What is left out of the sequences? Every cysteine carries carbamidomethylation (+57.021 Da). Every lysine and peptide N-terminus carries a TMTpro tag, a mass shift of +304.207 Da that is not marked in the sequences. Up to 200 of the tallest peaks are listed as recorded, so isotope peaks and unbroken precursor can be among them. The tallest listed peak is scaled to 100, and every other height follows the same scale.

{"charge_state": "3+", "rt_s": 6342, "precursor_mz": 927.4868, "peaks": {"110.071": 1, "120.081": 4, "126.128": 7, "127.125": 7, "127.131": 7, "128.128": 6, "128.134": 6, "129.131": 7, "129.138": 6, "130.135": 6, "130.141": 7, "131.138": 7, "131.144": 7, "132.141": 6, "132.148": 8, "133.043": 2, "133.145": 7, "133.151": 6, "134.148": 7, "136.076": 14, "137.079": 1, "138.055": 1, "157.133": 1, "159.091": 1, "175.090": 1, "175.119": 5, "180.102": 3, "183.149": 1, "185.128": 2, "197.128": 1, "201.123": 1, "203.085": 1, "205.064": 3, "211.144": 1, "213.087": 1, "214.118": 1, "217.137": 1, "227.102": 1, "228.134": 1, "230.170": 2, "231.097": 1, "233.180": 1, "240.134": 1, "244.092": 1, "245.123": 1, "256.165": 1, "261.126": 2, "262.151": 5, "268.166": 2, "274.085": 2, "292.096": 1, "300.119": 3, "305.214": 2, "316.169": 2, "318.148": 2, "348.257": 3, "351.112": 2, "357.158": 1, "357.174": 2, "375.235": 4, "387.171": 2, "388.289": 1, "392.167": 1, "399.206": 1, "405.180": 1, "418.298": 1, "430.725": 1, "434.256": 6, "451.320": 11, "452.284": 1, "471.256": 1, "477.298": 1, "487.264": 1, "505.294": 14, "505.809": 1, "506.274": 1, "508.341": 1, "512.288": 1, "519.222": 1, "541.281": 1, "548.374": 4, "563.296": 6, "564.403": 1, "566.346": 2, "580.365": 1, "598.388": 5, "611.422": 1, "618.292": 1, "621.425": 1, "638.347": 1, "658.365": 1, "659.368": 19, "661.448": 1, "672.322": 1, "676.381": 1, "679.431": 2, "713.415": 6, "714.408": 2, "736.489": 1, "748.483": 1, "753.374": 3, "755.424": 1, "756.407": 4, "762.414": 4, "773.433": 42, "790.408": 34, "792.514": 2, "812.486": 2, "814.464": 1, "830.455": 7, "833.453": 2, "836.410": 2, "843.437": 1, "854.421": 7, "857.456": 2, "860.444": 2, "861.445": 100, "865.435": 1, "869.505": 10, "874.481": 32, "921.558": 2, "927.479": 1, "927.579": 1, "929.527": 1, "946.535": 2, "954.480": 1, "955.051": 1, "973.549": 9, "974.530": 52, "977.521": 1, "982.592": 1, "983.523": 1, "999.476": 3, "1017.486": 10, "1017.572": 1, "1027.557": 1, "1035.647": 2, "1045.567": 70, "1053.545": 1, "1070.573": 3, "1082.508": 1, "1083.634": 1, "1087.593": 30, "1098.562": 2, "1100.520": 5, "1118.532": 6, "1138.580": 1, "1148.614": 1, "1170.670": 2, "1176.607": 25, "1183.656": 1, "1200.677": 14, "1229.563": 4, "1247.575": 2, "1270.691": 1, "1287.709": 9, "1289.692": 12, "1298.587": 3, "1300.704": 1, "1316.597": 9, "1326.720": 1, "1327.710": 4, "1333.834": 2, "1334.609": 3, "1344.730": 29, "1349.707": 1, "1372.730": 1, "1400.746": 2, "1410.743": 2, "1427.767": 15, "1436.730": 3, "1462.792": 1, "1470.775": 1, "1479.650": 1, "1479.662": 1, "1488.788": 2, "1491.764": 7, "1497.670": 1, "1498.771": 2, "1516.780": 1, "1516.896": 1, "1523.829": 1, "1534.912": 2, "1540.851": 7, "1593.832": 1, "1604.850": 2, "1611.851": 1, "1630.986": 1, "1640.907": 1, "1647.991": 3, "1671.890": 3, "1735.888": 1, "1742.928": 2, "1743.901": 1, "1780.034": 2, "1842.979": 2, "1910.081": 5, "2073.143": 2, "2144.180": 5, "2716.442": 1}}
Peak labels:
  126.128 reporter
  127.125 reporter
  127.131 reporter
  128.128 reporter
  128.134 reporter
  129.131 reporter
  129.138 reporter
  130.135 reporter
  130.141 reporter
  131.138 reporter
  131.144 reporter
  132.141 reporter
  132.148 reporter
  133.145 reporter
  133.151 reporter
  134.148 reporter
  157.133 int. AL-CO
  175.090 int. MA-CO
  175.119 y1+
  183.149 int. PL-CO
  185.128 int. AL
  201.123 int. SL
  203.085 int. MA
  205.064 int. M[Oxidation]G
  211.144 int. PL
  214.118 int. NV
  228.134 int. LN
  245.123 y2-NH3+
  256.165 int. ALA
  261.126 int. LM[Oxidation]
  262.151 y2+
  268.166 int. PLG
  274.085 int. M[Oxidation]GS-H2O
  292.096 int. M[Oxidation]GS
  305.214 tag ion
  316.169 int. MAL
  318.148 int. LM[Oxidation]G
  357.158 int. APGM
  375.235 y3+
  392.167 int. MLM[Oxidation]
  399.206 int. PLGM
  405.180 int. LM[Oxidation]GS
  434.256 b1+
  477.298 a2+
  505.294 b2+
  506.274 y4+
  512.288 int. PLGML
  541.281 int. PGMALA
  563.296 y5+
  658.365 y6-H2O+
  659.368 b4+
  676.381 y6+
  755.424 y7-H2O+
  756.407 y7-NH3+
  762.414 a5+
  773.433 y7+
  790.408 b5+
  833.453 a6+
  843.437 b6-H2O+
  857.456 y8-NH3+
  861.445 b6+
  874.481 y8+
  946.535 a7+
  973.549 y9+
  974.530 b7+
  1017.572 a8+
  1027.557 b8-H2O+
  1045.567 b8+
  1070.573 y10-NH3+
  1087.593 y10+
  1138.580 y22++
  1148.614 a9+
  1176.607 b9+
  1183.656 y11-NH3+
  1200.677 y11+
  1270.691 y12-NH3+
  1287.709 y12+
  1289.692 b10+
  1326.720 y13-H2O+
  1327.710 y13-NH3+
  1344.730 y13+
  1372.730 b11-CH4SO+
  1427.767 y14-CH4SO+
  1436.730 b11+
  1491.764 y14+
  1516.780 b13-CH4SO+
  1540.851 y15-CH4SO+
  1604.850 y15+
  1671.890 y16-CH4SO+
  1735.888 y16+
  1742.928 y17-CH4SO+
  1743.901 b15-CH4SO+
  1842.979 b16-CH4SO+
Call: EAPGMALAMLM[Oxidation]GSLNVTPLGMLSR
Conf.: confident, 99%
PTMs: oxidation on M11; Molecular formula: C113[13C]7H207N29[15N]2O35S4; Precursor error: -1.6 ppm; Bonds covered: 22 of 23; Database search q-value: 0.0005; Protein match: Gephyrin (Gphn, Q03555); Neutral mass: 2779.439 Da

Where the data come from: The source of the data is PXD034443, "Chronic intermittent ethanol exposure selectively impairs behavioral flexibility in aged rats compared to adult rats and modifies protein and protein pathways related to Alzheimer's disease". This sample is of Rattus norvegicus origin. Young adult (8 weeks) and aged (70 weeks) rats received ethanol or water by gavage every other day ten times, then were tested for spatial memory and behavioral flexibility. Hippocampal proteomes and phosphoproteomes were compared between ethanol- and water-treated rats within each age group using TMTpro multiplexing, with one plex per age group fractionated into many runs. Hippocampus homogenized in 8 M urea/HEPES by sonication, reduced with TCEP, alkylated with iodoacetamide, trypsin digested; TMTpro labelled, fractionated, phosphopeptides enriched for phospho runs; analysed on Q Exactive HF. Experimental condition: material: hippocampus; time: young adult (8 weeks old at start); tmt mix: ethanol gavage and water gavage rats; fraction: 24. Digestion: trypsin. The instrument was Q Exactive HF.